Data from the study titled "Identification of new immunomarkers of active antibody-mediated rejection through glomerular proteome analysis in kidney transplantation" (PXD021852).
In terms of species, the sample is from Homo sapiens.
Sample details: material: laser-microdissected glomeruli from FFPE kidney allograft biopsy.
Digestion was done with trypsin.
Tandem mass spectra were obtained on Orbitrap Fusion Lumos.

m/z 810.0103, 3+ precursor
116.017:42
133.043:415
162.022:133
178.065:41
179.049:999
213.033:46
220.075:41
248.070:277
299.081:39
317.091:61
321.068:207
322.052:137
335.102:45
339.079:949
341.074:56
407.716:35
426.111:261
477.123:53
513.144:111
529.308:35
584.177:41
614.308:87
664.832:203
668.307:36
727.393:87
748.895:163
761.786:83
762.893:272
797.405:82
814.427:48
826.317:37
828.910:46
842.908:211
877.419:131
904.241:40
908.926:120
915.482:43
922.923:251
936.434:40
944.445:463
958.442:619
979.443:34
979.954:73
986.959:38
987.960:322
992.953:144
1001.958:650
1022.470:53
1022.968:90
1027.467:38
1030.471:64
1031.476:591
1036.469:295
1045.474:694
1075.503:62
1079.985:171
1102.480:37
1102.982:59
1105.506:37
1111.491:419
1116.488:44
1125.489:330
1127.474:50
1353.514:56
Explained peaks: {"immonium C(cam)": 133.043, "y1": 179.049, "int. SC(+57.02)-CO": 220.075, "int. SC(+57.02)": 248.070, "int. SSC(+57.02)-H2O": 317.091, "y2-H2O": 321.068, "int. SSC(+57.02)": 335.102, "y2": 339.079, "b7++": 407.716, "y3": 426.111, "y4": 513.144, "y5": 584.177, "b5": 614.308, "b6": 727.393, "b13++": 762.893, "b7-NH3": 797.405, "b7": 814.427, "b14++": 842.908, "y7": 904.241, "b15++": 922.923, "b16++": 958.442, "b17-H2O++": 992.953, "b17++": 1001.958, "b18-H2O++": 1036.469, "b18++": 1045.474, "b19-H2O++": 1116.488, "b19++": 1125.489}
Ranking:
1) RPTC(+57.02)VISSC(+57.02)PRPLC(+57.02)C(+57.02)ASSC(+57.02)C(+57.02) (99%)
Formula: C93H158N32O32S6; Mass error: +1.9 ppm; Intensity explained: 64%; Cleavages seen: 10 of 19; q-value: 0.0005